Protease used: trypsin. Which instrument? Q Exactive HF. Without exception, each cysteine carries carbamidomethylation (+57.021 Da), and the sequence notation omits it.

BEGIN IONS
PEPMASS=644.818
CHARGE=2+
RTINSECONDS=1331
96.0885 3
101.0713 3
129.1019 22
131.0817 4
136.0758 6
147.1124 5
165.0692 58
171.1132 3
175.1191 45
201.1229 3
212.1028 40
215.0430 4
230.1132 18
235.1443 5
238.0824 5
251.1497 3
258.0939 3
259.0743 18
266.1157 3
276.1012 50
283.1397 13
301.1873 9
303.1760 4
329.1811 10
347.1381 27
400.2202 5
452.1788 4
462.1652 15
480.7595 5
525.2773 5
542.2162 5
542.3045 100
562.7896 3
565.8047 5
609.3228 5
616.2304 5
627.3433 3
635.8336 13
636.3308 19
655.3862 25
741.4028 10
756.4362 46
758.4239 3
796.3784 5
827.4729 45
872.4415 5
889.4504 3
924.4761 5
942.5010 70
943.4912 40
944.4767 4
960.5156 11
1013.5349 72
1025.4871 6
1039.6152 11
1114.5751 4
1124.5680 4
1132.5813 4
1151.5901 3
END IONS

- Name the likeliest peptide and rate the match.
  1) M(+15.99)QADATLPAAQR - 99%

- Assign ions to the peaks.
  542.3045 (y(5)) | 1013.5349 (y(10)) | 942.5010 (y(9)) | 276.1012 (b(2)) | 756.4362 (y(7)) | 175.1191 (y(1)) | 827.4729 (y(8)) | 212.1028 (b(2)-64) | 347.1381 (b(3)) | 655.3862 (y(6)) | 259.0743 (b(2)-17) | 462.1652 (b(4)) | 283.1397 (b(3)-64) | 525.2773 (y(5)-17) | 1124.5680 (y(11)-17) | 303.1760 (y(2)) | 258.0939 (b(2)-18) | 101.0713 (Imm-Q) | 562.7896 (y(11)-17(2+))

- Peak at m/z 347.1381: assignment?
  At m/z 347.1381: b(3), corresponding to the first 3 residues (MQA), charge 1+.

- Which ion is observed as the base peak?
  The signal at m/z 542.3045 corresponds to y(5), namely the last 5 residues (PAAQR), charge 1+.

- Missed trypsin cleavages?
  None were missed.

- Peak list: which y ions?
  y1, y2, y5, y6, y7, y8, y9 and y10.